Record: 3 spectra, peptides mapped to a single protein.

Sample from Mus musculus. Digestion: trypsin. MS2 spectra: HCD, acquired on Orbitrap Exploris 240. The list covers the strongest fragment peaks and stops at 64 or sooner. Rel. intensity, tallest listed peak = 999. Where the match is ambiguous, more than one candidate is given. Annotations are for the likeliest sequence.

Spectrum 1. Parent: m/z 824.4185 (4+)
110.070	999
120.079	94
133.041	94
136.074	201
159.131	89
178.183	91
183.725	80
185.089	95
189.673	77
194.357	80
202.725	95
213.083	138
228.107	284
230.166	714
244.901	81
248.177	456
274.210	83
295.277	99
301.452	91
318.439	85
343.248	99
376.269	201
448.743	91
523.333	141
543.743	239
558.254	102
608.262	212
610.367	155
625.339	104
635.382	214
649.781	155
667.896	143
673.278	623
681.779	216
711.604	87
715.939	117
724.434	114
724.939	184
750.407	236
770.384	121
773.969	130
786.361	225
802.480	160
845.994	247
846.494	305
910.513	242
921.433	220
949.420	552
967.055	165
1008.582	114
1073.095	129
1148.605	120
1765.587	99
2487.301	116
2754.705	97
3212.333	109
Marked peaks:
376.269,y1 +K(tmt)
635.382,y4 +ATS
750.407,y5 +D
667.896,y8(2+) +NLK(tmt)
724.434,y9(2+) +I
773.969,y10(2+) +V
802.480,y11(2+) +G
845.994,y12(2+) +S
910.513,y13(2+) +E
967.055,y14(2+) +I
558.254,b5
673.278,b6 +D
786.361,b7 +L
949.420,b8 +Y
543.743,b9(2+) +H
608.262,b10(2+) +E
681.779,b11(2+) +M(ox)
921.433,a8
110.070,H immonium
136.074,Y immonium
230.166,tag ion
724.939,y9(2+)+i
846.494,y12(2+)+i
Likeliest peptide: TREGNDLYHEM(ox)IESGVINLK(tmt)DATSK(tmt) - almost certain, 99%

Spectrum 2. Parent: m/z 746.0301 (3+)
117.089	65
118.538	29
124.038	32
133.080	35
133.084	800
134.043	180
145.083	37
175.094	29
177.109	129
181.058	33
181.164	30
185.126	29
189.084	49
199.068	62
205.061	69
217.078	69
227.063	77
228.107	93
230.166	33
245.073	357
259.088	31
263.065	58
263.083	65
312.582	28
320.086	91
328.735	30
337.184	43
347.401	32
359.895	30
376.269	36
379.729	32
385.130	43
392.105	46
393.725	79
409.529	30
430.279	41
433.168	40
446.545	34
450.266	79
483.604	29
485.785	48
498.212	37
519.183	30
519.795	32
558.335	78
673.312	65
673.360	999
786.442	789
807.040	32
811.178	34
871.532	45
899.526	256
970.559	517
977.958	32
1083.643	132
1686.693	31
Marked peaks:
134.043,y1 +D
263.083,y2 +E
430.279,b2 +(tmt)-SL
558.335,b3 +Q
673.360,b4 +D
786.442,b5 +I
899.526,b6 +I
970.559,b7 +A
1083.643,b8 +I
245.073,y2-H2O
871.532,a6
185.126,int. IA
189.084,int. SE-CO
199.068,int. SE-H2O
205.061,int. GM(ox)
217.078,int. SE
259.088,int. EE
263.065,int. M(ox)D
320.086,int. GM(ox)D
392.105,int. M(ox)DE
433.168,int. LGM(ox)D
230.166,tag ion
Likeliest peptide: (tmt)-SLQDIIAILGM(ox)DELSEED - almost certain, 99%

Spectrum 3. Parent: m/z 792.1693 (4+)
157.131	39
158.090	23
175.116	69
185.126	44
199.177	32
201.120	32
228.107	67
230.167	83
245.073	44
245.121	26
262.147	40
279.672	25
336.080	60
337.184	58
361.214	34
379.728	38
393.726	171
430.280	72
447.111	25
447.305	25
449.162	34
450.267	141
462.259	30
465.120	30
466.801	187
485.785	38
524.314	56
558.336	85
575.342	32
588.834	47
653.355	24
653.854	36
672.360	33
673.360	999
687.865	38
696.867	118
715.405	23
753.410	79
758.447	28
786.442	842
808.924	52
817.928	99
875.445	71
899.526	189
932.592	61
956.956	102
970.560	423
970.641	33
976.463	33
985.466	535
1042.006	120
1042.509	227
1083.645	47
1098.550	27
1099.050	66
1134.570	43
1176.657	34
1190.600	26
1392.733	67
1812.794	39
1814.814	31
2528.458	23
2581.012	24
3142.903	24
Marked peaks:
175.116,y1 +R
262.147,y2 +S
361.214,y3 +V
462.259,y4 +T
575.342,y5 +L
932.592,y6 +K(tmt)
466.801,y6(2+)
524.314,y7(2+) +D
1176.657,y8 +E
588.834,y8(2+)
653.355,y9(2+) +E
1392.733,y10 +S
696.867,y10(2+)
753.410,y11(2+) +L
817.928,y12(2+) +E
875.445,y13(2+) +D
956.956,y14(2+) +M(diox)
985.466,y15(2+) +G
1042.006,y16(2+) +L
1098.550,y17(2+) +I
1190.600,y19(2+) +IA
430.280,b2 +(tmt)-SL
558.336,b3 +Q
673.360,b4 +D
786.442,b5 +I
899.526,b6 +I
970.560,b7 +A
1083.645,b8 +I
158.090,y1-NH3
245.121,y2-NH3
687.865,y10-H2O(2+)
808.924,y12-H2O(2+)
976.463,y15-H2O(2+)
758.447,a5
157.131,int. IA-CO
185.126,int. IA
201.120,int. LS
245.073,int. DE
336.080,int. GM(diox)D
449.162,int. LGM(diox)D
465.120,int. GM(diox)DE
715.405,int. EDK(tmt)L
230.167,tag ion
653.854,y9(2+)+i
1042.509,y16(2+)+i
1099.050,y17(2+)+i
Likeliest peptide: (tmt)-SLQDIIAILGM(diox)DELSEEDK(tmt)LTVSR - highly likely, 90%

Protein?
ATP synthase F(1) complex catalytic subunit beta, mitochondrial (Atp5f1b, P56480).

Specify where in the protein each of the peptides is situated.
TREGNDLYHEMIESGVINLKDATSK (240-264), SLQDIIAILGMDELSEED (433-450), SLQDIIAILGMDELSEEDKLTVSR (433-456).

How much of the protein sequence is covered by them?
Together they cover 49 out of 529 residues (9%).